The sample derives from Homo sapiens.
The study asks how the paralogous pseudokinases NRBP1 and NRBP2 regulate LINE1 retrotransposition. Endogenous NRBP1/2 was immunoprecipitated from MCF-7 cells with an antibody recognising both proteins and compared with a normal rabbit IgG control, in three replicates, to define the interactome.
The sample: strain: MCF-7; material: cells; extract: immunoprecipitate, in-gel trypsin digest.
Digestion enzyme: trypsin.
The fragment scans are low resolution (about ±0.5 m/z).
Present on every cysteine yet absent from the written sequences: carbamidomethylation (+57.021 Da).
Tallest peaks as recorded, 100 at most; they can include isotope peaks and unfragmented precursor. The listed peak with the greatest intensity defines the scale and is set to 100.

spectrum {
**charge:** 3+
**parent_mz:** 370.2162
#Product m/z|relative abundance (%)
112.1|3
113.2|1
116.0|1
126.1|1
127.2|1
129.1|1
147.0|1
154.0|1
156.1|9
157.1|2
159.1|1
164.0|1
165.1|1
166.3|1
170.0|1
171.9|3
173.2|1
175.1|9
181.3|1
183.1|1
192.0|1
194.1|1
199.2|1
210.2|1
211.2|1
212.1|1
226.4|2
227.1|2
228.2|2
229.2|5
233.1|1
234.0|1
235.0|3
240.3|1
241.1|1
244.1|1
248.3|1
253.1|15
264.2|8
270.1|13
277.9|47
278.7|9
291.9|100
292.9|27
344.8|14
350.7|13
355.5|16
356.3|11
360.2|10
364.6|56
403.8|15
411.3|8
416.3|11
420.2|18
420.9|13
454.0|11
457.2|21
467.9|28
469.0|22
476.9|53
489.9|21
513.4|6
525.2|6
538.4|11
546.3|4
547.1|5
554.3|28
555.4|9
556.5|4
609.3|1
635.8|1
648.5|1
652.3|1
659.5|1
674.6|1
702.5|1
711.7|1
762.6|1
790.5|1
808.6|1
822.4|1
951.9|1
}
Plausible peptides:
1) IRERPPGQR, confident
Modified residues: none | Molecular formula: C46H81N19O13 | Intensity explained: 42% | Bond coverage: 7 of 8 | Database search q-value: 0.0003 | From protein: CD2 antigen cytoplasmic tail-binding protein 2 (CD2BP2, O95400) | Residues: 128-136 | Neutral mass: 1107.627 Da
Labelled peaks: y1+ (175.1), y4++ (229.2), b2-NH3+ (253.1), b2+ (270.1), y5++ (277.9), y6++ (355.5), y3+ (360.2), parent-H2O+++ (364.6), b7++ (403.8), y7-H2O++ (411.3), y7++ (420.2), y4+ (457.2), b8++ (467.9), y5+ (554.3)